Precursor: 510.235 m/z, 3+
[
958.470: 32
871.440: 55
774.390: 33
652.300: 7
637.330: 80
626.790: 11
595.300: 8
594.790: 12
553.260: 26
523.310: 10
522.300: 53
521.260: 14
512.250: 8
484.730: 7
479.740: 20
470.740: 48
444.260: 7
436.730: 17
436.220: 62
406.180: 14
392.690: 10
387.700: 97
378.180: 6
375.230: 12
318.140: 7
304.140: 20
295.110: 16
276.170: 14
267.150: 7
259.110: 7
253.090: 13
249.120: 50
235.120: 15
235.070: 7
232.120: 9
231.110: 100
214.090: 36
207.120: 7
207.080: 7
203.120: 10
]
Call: EFFM[+15.9949]SPHDFVTR 99%
Matched intensity: 69%
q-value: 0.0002
Source protein: Electrogenic aspartate/glutamate antiporter SLC25A13, mitochondrial (Slc25a13, F1LZW6)
Taxon: Rattus norvegicus
Precursor neutral mass: 1527.683 Da
Order taken from the database: E1-F2, T11-R12
What each peak is:
[
958.470: 32 (y8)
871.440: 55 (y7)
774.390: 33 (y6)
652.300: 7 (unassigned)
637.330: 80 (y5)
626.790: 11 (y10++)
595.300: 8 (unassigned)
594.790: 12 (y10-CH4SO++)
553.260: 26 (y9++)
523.310: 10 (unassigned)
522.300: 53 (y4)
521.260: 14 (y9-CH4SO++)
512.250: 8 (unassigned)
484.730: 7 (unassigned)
479.740: 20 (y8++)
470.740: 48 (y8-H2O++)
444.260: 7 (unassigned)
436.730: 17 (unassigned)
436.220: 62 (y7++)
406.180: 14 (b3-H2O)
392.690: 10 (unassigned)
387.700: 97 (y6++)
378.180: 6 (unassigned)
375.230: 12 (y3)
318.140: 7 (unassigned)
304.140: 20 (unassigned)
295.110: 16 (int(FM[+15.9949]))
276.170: 14 (y2)
267.150: 7 (unassigned)
259.110: 7 (b2-H2O)
253.090: 13 (unassigned)
249.120: 50 (a2)
235.120: 15 (int(PH))
235.070: 7 (unassigned)
232.120: 9 (unassigned)
231.110: 100 (unassigned)
214.090: 36 (unassigned)
207.120: 7 (unassigned)
207.080: 7 (unassigned)
203.120: 10 (unassigned)
]

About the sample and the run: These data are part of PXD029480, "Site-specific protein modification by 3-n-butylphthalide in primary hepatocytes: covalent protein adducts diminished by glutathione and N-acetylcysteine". Species: Rattus norvegicus. Digested with trypsin. The mass spectrometer used for acquisition was Q Exactive HF-X.